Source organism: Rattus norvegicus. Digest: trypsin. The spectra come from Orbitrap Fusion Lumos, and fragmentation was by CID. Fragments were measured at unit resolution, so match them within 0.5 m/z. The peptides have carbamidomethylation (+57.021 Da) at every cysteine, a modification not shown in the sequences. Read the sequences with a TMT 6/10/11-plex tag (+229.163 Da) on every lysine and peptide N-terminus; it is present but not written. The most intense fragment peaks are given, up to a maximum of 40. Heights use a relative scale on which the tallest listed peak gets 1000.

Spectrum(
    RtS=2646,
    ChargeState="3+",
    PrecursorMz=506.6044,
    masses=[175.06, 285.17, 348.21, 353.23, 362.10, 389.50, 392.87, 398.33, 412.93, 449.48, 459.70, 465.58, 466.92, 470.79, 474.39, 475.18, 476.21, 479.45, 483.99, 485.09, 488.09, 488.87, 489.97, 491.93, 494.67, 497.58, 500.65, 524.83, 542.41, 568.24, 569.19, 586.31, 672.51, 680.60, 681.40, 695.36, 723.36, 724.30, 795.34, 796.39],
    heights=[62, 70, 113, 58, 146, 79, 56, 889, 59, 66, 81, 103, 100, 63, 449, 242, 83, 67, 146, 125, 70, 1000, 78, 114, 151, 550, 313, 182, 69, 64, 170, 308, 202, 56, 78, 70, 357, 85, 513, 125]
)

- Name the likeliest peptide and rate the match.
  1. ALATHPEHQER, 0.99

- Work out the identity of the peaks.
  {"y1": 175.06, "y4": 569.19, "y4^2": 285.17, "y6": 795.34, "y6^2": 398.33, "y7^2": 466.92, "b4": 586.31, "b5": 723.36, "b5^2": 362.10, "b10^2": 672.51, "b4-18": 568.24, "b5-18^2": 353.23, "precursor-18^3": 500.65, "b5+i": 724.30, "y6+i": 796.39}